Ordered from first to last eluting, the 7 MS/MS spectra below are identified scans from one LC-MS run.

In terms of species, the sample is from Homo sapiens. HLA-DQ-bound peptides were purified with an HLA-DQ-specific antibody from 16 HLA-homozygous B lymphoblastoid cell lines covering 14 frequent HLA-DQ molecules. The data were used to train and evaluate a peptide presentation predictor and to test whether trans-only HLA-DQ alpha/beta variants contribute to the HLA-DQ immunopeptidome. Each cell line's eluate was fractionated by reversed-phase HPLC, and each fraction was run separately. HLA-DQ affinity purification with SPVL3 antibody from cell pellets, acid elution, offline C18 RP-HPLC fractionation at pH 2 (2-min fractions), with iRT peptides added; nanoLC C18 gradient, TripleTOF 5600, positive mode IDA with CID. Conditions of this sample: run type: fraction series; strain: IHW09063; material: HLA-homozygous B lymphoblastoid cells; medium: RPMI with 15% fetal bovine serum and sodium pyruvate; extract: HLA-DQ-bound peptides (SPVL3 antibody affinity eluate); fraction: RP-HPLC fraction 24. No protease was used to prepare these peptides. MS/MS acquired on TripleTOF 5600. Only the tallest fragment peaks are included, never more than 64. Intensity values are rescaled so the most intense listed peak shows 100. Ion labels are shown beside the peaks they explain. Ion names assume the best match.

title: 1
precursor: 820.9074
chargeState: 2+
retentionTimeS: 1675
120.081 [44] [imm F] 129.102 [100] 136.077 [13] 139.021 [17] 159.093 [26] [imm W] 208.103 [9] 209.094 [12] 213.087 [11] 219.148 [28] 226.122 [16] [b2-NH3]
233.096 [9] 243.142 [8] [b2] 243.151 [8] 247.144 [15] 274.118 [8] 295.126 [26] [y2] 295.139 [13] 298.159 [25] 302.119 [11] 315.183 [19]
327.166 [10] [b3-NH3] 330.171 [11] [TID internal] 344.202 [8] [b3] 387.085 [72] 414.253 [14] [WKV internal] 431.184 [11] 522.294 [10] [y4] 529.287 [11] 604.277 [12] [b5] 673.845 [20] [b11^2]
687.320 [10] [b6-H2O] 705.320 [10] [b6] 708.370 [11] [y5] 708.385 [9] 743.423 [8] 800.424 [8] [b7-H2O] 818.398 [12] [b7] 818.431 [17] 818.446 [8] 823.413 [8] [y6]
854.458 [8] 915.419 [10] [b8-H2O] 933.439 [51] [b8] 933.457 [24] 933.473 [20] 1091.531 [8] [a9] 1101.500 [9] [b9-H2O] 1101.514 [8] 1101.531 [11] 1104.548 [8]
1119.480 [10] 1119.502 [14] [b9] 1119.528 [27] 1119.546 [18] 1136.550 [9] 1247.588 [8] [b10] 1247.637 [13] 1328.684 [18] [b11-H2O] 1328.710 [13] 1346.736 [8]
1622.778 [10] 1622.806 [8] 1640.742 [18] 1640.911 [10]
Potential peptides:
1. KNTMETIDWKVFE (0.99)
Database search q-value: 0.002; Neutral mass: 1639.800 Da

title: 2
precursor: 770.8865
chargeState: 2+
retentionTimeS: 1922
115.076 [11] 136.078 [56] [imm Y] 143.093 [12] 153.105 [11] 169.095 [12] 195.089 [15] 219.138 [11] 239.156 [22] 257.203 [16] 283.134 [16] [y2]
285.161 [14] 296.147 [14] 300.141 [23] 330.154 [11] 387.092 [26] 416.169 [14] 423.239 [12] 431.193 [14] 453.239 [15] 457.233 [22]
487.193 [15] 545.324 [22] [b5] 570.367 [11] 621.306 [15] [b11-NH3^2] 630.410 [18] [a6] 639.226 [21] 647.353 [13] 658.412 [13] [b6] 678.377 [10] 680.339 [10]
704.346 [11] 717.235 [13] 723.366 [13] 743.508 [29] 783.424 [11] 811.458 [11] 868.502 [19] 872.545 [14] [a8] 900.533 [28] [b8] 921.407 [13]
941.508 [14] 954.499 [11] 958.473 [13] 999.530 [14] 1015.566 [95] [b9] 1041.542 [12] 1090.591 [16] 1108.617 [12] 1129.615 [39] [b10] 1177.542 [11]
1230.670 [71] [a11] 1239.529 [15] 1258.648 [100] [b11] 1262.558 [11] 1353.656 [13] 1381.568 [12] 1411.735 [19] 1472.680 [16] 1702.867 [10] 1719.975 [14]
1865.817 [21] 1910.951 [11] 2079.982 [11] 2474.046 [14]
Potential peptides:
1. FGLARLIEDNEYT (0.90)
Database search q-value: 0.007; Neutral mass: 1539.758 Da

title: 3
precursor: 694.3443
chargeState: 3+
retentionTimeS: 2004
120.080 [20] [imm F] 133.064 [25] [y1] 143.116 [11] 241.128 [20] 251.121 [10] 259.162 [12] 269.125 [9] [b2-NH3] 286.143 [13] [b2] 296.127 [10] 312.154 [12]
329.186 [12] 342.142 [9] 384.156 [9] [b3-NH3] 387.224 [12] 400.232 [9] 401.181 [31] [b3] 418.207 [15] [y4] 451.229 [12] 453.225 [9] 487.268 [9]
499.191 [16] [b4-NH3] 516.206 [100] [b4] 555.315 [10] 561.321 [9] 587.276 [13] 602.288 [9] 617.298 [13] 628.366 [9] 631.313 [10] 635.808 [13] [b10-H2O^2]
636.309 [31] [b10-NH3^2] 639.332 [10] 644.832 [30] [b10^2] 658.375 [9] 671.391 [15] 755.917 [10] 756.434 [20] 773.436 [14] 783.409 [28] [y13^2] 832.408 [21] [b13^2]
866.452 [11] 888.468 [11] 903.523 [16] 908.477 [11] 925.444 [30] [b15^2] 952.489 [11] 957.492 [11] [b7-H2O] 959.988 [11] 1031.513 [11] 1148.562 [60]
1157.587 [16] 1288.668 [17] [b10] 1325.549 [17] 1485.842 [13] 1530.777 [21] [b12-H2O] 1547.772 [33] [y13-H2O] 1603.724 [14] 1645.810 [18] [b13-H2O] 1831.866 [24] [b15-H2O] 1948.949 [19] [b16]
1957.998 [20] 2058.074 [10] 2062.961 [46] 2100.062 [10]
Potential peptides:
1. REDDFRRVVDFIDEGVN (0.90)
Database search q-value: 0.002; Neutral mass: 2080.011 Da

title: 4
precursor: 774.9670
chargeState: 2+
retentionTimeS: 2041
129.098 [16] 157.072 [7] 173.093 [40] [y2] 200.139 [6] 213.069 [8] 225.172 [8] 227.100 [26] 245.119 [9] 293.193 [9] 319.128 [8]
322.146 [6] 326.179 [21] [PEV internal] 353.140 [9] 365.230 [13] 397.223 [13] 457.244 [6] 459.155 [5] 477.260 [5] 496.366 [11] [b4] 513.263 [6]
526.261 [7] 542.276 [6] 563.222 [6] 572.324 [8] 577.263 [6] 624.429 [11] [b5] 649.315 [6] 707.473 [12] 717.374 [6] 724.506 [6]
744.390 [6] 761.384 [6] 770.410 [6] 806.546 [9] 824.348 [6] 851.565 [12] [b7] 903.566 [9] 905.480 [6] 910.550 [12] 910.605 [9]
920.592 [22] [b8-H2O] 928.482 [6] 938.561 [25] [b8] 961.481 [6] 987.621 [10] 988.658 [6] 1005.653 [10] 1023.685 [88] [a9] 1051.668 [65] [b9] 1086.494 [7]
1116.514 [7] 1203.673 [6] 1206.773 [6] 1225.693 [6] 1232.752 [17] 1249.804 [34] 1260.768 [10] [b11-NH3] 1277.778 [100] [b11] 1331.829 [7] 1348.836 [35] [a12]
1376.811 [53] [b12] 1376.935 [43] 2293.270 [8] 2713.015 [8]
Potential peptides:
1. RLLLQQVSLPEVPG (0.99)
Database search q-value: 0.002; Neutral mass: 1547.919 Da

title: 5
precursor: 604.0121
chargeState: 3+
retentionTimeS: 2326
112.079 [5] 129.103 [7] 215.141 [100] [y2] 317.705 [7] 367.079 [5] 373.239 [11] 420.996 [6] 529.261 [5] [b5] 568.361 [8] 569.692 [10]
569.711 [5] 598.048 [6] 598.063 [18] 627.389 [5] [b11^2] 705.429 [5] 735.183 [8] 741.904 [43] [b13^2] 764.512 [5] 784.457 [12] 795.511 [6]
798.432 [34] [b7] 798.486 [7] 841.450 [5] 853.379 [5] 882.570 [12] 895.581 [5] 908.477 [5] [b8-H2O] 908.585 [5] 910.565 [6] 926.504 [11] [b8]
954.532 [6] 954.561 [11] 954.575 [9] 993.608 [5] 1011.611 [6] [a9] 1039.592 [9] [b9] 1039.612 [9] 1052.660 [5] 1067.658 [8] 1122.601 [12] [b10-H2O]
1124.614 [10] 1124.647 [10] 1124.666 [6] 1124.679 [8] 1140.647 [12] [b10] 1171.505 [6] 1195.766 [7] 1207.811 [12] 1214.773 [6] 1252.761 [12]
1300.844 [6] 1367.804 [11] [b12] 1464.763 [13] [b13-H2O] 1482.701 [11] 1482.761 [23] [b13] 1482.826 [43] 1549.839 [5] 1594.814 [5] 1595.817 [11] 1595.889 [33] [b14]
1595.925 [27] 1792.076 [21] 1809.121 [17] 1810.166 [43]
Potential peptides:
1. DDKGILRQITLNDLPV (0.99)
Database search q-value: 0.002; Neutral mass: 1809.014 Da

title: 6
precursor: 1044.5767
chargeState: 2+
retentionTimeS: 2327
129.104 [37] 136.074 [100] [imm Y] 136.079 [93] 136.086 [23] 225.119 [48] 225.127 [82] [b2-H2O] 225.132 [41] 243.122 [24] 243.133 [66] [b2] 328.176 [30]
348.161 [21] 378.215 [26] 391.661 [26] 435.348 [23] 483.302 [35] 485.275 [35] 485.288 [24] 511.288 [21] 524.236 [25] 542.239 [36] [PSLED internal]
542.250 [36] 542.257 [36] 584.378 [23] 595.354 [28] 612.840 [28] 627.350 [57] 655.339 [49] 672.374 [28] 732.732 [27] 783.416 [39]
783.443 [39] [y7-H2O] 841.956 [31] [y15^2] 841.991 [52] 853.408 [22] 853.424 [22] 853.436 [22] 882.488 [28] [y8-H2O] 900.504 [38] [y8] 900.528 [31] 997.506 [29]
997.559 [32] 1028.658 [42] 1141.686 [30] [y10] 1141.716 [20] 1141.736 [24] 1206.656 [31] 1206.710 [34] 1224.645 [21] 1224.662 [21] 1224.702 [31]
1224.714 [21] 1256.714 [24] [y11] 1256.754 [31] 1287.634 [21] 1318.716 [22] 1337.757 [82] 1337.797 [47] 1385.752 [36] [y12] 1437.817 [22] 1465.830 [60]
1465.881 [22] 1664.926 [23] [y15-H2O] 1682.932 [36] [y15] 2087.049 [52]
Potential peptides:
1. [Acetyl]-SLYPSLEDLKVDKVIQAQ (0.90)
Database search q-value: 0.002; Neutral mass: 2087.139 Da

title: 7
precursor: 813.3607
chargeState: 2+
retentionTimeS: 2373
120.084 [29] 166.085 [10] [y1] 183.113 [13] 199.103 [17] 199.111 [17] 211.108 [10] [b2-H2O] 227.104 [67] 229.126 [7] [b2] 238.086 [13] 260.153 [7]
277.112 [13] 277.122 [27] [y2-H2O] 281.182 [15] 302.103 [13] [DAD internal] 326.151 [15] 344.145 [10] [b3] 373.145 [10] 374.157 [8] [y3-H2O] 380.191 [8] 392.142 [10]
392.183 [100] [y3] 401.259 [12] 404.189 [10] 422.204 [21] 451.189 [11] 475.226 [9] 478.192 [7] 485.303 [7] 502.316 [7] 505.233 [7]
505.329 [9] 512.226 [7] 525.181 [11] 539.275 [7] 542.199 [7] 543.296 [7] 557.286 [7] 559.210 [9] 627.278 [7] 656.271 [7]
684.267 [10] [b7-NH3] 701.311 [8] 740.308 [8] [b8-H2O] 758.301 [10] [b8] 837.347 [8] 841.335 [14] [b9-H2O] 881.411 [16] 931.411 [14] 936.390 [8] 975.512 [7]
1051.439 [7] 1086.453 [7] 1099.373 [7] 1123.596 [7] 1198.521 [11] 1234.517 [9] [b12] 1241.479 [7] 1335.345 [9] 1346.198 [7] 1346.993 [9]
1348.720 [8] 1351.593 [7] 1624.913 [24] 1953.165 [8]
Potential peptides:
1. EVDADGNGTIDFPEF (0.90)
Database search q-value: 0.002; Neutral mass: 1624.707 Da